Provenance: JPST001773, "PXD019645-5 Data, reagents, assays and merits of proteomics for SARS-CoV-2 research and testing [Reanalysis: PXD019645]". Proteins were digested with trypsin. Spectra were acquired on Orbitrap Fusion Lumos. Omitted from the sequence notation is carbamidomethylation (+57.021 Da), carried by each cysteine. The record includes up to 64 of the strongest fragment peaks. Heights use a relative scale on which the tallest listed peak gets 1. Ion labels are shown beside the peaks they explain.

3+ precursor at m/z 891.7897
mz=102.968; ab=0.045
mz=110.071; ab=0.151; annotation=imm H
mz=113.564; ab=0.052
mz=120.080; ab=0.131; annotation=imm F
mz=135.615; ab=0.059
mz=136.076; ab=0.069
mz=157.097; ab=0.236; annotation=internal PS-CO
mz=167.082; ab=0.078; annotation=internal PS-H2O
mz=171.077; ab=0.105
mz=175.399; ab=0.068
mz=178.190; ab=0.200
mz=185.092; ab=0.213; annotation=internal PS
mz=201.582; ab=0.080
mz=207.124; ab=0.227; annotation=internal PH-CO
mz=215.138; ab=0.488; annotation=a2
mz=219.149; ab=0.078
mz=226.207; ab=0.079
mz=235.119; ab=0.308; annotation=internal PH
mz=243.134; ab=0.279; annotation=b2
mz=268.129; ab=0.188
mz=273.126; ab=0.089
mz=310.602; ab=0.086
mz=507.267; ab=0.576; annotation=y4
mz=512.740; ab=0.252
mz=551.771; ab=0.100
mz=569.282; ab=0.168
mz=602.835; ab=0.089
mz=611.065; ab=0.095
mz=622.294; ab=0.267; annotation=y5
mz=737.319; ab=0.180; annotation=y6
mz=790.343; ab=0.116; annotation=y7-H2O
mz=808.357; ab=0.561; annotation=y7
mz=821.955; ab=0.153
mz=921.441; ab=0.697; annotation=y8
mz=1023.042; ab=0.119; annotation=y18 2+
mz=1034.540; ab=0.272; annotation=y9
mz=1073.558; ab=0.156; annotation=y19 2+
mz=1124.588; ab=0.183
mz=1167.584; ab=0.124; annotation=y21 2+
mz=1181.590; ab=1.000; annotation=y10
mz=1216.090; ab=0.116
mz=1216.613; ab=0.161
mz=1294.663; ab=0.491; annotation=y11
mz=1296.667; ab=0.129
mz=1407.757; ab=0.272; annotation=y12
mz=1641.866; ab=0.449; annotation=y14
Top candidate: LEPSTTSTSQPHLIFILADDQGFR [secure, 99%]
PTMs: none | Formula: C119H185N31O39 | Calculated mass: 2672.3446 Da | Precursor error: +1.0 ppm | Bond coverage: 14 of 23 | Precursor neutral mass: 2672.347 Da